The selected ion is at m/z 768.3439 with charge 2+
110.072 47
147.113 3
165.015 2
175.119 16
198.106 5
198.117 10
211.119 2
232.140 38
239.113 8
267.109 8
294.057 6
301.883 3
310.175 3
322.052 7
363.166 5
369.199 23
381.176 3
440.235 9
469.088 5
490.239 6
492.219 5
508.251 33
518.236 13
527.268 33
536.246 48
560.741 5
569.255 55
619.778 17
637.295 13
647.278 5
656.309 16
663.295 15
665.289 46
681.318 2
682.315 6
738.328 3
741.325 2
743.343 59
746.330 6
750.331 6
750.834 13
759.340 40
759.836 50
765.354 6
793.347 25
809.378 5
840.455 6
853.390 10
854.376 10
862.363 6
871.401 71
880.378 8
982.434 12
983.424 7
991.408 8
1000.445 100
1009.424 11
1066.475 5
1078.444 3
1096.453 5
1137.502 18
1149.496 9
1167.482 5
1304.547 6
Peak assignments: 175.119 [y1] | 232.140 [y2] | 369.199 [y3] | 440.235 [y4] | 527.268 [y5] | 656.309 [y6] | 743.343 [y7] | 871.401 [y8] | 1000.445 [y9] | 1137.502 [y10] | 569.255 [y10^2] | 619.778 [y11^2] | 663.295 [y12^2] | 536.246 [b5] | 665.289 [b6] | 793.347 [b7] | 880.378 [b8] | 1009.424 [b9] | 1096.453 [b10] | 1167.482 [b11] | 1304.547 [b12] | 363.166 [y7-H2O^2] | 853.390 [y8-H2O] | 854.376 [y8-NH3] | 982.434 [y9-H2O] | 983.424 [y9-NH3] | 560.741 [y10-NH3^2] | 381.176 [b4-H2O] | 518.236 [b5-H2O] | 647.278 [b6-H2O] | 862.363 [b8-H2O] | 991.408 [b9-H2O] | 1078.444 [b10-H2O] | 508.251 [a5] | 637.295 [a6] | 765.354 [a7] | 759.340 [parent-H2O^2] | 759.836 [parent-NH3^2] | 211.119 [internal TH-CO] | 239.113 [internal TH] | 267.109 [internal HE] | 110.072 [Imm-H]
Ranking:
1. [-17.0265]-QVSTHEQSESAHGR	very high, 99%
Chemical formula: C61H94N22O25
Theoretical neutral mass: 1534.6760 Da
Precursor error: -1.8 ppm
Cleavages seen: 12 of 13
Protein: Filaggrin (FLG, P20930)
Species: Homo sapiens
Observed mass: 1534.673 Da

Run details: Biological source: Homo sapiens. Sample details: material: saliva; clinical group: healthy; fraction: 6. Fragmentation | HCD.